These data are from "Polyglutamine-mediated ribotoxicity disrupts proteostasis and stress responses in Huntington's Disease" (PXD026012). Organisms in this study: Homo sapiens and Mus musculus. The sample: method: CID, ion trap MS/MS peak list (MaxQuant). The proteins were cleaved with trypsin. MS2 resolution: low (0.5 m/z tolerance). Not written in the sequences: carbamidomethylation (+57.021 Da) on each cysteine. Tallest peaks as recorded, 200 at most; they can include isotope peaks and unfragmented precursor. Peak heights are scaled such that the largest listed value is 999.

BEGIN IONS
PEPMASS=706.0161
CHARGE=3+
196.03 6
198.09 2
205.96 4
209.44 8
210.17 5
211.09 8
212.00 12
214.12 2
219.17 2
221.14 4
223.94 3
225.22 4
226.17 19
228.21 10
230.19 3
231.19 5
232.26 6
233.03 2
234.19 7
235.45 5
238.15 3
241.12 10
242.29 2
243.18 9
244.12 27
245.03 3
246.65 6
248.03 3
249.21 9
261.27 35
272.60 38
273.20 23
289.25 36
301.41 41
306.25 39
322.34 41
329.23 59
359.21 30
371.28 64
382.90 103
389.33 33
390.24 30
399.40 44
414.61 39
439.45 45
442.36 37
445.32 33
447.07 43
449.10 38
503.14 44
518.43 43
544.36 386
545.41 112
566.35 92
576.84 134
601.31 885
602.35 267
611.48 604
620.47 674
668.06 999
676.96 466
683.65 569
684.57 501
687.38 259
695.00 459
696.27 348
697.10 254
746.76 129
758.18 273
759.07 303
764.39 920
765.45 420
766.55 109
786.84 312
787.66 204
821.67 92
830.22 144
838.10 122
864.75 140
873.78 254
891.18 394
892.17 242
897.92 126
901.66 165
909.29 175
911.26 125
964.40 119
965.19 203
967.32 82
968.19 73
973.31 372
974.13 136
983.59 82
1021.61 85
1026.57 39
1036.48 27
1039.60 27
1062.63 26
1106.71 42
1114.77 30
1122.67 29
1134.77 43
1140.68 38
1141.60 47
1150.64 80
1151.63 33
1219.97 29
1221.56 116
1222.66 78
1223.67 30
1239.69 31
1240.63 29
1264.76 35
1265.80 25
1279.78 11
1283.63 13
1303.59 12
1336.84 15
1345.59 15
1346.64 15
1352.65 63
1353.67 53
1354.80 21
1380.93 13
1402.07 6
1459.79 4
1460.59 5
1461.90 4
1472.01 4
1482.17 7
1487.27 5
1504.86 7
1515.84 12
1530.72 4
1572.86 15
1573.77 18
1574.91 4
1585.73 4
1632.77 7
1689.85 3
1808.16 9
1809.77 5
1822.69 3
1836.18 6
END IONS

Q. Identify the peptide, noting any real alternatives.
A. (carb)-QQAAQAFIHNSLYGPGTNR
Certainty: 0.85
Lower-ranked matches: nothing close

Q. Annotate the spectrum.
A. y5++ (272.60), y2 (289.25), y6++ (301.41), b3 (371.28), y7++ (382.90), y8++ (439.45), b4 (442.36), y4 (447.07), y5 (544.36), y5 M+1 (545.41), b10++ (576.84), y6 (601.31), y6 M+1 (602.35), b11-H2O++ (611.48), b11++ (620.47), b12-H2O++ (668.06), b12++ (676.96), b13++ (758.18), y7 (764.39), y7 M+1 (765.45), b14++ (786.84), y15++ (838.10), y16++ (873.78), b8 (901.66), y17++ (909.29), y9 (964.40), y18++ (973.31), b11-H2O (1221.56), b11-H2O M+1 (1222.66), b11 (1239.69), b11 M+1 (1240.63), b12 (1352.65), b12 M+1 (1353.67)

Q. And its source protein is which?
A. U3 small nucleolar RNA-associated protein NOL7 (NOL7, Q9UMY1, Homo sapiens), residues 187 to 205.

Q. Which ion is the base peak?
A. m/z 668.06 = b12-H2O++; the first 12 residues (QQAAQAFIHNSL), charge 2+ after loss of water.

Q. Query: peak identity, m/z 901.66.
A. Assignment for m/z 901.66: b8, i.e. the first 8 residues (QQAAQAFI), charge 1+.

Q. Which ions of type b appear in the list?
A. b3, b4, b8, b10, b11, b12, b13 and b14.